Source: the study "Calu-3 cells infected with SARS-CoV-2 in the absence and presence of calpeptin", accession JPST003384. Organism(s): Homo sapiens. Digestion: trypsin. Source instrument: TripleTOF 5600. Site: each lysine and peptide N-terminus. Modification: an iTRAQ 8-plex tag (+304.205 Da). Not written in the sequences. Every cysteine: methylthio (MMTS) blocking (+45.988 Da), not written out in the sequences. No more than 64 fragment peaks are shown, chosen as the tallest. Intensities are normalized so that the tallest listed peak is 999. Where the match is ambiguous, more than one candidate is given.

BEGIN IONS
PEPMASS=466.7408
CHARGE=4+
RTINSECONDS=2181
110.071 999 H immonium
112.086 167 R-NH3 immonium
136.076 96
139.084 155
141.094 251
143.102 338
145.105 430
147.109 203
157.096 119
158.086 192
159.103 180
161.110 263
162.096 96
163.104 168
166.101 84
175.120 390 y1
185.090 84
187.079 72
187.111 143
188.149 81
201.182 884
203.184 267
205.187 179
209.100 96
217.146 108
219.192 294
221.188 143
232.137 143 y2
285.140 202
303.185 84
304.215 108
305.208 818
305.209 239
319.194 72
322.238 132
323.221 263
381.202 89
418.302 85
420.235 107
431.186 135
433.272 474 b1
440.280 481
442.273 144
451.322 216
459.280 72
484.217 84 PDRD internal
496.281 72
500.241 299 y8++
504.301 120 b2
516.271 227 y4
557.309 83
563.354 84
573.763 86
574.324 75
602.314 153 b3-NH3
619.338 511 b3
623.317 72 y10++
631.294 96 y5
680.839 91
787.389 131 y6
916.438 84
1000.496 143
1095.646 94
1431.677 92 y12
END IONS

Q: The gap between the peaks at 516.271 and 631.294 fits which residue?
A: The interval measures 115.023 and matches aspartate (D), residue mass 115.027.

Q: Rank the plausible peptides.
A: QADVFPDRDHFGR
Est. probability: 0.99